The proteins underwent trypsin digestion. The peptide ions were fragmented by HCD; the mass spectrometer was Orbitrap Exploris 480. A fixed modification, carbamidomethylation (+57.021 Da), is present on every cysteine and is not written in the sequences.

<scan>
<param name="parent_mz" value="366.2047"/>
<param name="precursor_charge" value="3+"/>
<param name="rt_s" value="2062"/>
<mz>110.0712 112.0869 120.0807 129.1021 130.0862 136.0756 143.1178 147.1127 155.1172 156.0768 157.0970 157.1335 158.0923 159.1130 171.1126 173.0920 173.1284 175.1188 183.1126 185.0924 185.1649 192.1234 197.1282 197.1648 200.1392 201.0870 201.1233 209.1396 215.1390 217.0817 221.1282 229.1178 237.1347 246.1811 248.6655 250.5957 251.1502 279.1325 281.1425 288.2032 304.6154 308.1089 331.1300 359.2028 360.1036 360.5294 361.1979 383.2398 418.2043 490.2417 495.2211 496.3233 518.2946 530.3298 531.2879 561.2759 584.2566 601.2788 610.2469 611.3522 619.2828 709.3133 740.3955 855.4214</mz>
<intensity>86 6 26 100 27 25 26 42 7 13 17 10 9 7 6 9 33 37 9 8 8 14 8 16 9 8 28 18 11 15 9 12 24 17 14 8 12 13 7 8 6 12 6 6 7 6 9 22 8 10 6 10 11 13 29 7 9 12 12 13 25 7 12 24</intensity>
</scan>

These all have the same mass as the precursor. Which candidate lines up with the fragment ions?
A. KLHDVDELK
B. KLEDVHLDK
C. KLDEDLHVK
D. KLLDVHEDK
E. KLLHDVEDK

C. Matched b and y ions: 2 for A, 3 for B, 10 for C, 2 for D and 3 for E.

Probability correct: 0.99
Peaks accounted for: 110.0712 imm(H), 129.1021 y1-H2O, 130.0862 y1-NH3, 147.1127 y1, 192.1234 y3++, 246.1811 y2, 248.6655 y4++, 360.1036 internal DED, 360.5294 precursor-NH3+++, 383.2398 y3, 495.2211 internal EDLH, 496.3233 y4, 584.2566 b5-NH3, 601.2788 b5, 611.3522 y5, 740.3955 y6, 855.4214 y7